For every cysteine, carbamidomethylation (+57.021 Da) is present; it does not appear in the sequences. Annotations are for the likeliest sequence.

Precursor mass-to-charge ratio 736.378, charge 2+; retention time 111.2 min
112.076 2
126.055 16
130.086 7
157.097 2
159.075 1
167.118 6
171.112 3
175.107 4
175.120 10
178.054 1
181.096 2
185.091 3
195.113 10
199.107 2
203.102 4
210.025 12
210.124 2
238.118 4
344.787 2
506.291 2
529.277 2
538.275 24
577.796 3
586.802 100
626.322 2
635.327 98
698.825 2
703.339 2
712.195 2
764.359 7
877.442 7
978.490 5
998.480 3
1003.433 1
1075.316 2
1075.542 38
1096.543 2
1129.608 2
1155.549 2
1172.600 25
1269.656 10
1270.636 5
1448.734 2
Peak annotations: 175.120 -> y1 +R | 764.359 -> y6 | 877.442 -> y7 +L | 978.490 -> y8 +T | 1075.542 -> y9 +P | 538.275 -> y9^2 | 1172.600 -> y10 +P | 586.802 -> y10^2 | 1269.656 -> y11 +P | 203.102 -> b2 +TT | 577.796 -> y10-H2O^2 | 626.322 -> y11-H2O^2 | 185.091 -> b2-H2O | 175.107 -> a2 | 167.118 -> internal-PP-CO | 171.112 -> internal-TP-CO | 181.096 -> internal-TP-H2O | 195.113 -> internal-PP | 199.107 -> internal-TP
Likeliest peptide: TTPPPTLETIMDR
How sure: secure, 99%
Modified residues: none; Chemical formula: C63H106N16O22S; Monoisotopic mass: 1470.7388 Da; Intensity explained: 60%; Cleavages seen: 7 of 12; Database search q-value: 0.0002; Neutral mass: 1470.741 Da

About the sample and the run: Organisms in this study: Leishmania tarentolae and Trypanosoma cruzi cruzi. Cleaved with trypsin. Measured on Q Exactive.